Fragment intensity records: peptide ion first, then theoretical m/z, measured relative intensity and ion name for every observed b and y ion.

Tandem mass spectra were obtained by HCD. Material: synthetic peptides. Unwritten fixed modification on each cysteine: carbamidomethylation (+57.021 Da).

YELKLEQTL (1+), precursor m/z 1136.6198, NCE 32
293.113   100 b2
406.197   44 b3
534.292   29 b4
647.376   64 b5
731.430   28 y6
776.419   59 b6
844.514   21 y7
904.477   31 b7
1005.525   14 b8

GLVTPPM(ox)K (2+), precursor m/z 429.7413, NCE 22
147.113   2 y1
171.113   44 b2
244.631   8 y4²⁺
270.181   30 b3
294.148   1 y2
295.154   3 y5²⁺
344.689   23 y6²⁺
371.229   21 b4
391.201   7 y3
401.231   1 y7²⁺
468.282   1 b5
488.254   100 y4
589.301   96 y5
688.370   64 y6
712.370   1 b7

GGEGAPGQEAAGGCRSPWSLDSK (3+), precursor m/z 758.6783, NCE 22
115.050   1 b2
234.145   1 y2
244.093   4 b3
301.114   2 b4
372.151   21 b5
469.204   1 b6
654.284   1 b8
675.317   1 y12²⁺
710.836   1 y13²⁺
721.807   1 b16²⁺
746.354   2 y14²⁺
810.875   2 y15²⁺
854.364   1 b10
874.905   1 y16²⁺
903.415   3 y17²⁺
925.401   1 b11
951.942   100 y18²⁺
987.460   3 y19²⁺
1015.971   9 y20²⁺
1020.945   1 b21²⁺
1080.492   1 y21²⁺

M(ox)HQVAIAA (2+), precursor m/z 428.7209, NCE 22
161.092   59 y2
274.176   4 y3
285.102   2 b2
292.136   13 b5²⁺
345.213   1 y4
348.679   16 b6²⁺
384.197   21 b7²⁺
413.160   3 b3
512.229   10 b4
583.266   62 b5
696.350   100 b6
767.387   17 b7

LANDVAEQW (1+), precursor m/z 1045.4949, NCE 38
185.128   74 b2
205.097   22 y1
299.171   33 b3
333.156   7 y2
414.198   100 b4
513.267   9 b5
584.304   3 b6
713.346   1 b7

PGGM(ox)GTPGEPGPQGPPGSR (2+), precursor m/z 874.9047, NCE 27
175.119   2 y1
212.103   1 b3
359.138   9 b4
416.160   2 b5
416.225   3 y4
475.246   1 y10²⁺
513.278   10 y5
517.208   30 b6
570.299   13 y6
616.805   6 y13²⁺
671.282   1 b8
795.411   6 y8
797.868   7 y17²⁺
800.324   36 b9
826.378   2 y18²⁺
852.432   3 y9
949.485   97 y10
954.399   2 b11
1078.528   4 y11
1135.549   5 y12
1179.510   4 b13
1232.602   100 y13
1236.531   4 b14
1333.650   4 y14
1390.671   8 y15
1574.690   1 b18

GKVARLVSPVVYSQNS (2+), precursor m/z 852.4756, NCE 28
106.050   2 y1
186.124   4 b2
220.093   19 y2
285.192   4 b3
348.151   15 y3
435.183   21 y4
454.787   2 b9²⁺
504.322   18 b10²⁺
512.330   5 b5
553.856   47 b11²⁺
598.247   22 y5
625.414   5 b6
635.388   33 b12²⁺
678.904   18 b13²⁺
697.315   8 y6
724.483   45 b7
742.933   18 b14²⁺
799.954   25 b15²⁺
811.515   32 b8
893.436   16 y8
980.468   11 y9
1007.636   42 b10
1106.704   100 b11
1269.768   56 b12
1356.800   16 b13
1419.759   3 y13

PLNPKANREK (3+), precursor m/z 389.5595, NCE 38
147.113   41 y1
211.144   37 b2
325.187   21 b3
373.219   27 y6²⁺
421.746   76 y7²⁺
478.767   12 y8²⁺
546.299   28 y4
617.337   100 y5
745.432   30 y6
842.484   31 y7

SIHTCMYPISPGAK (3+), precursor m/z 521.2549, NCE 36
147.113   19 y1
201.123   9 b2
218.150   12 y2
275.171   13 y3
335.200   21 y7²⁺
338.182   23 b3
372.224   100 y4
439.230   12 b4
459.256   57 y5
572.340   21 y6
599.261   48 b5
669.393   88 y7
730.301   23 b6
893.364   3 b7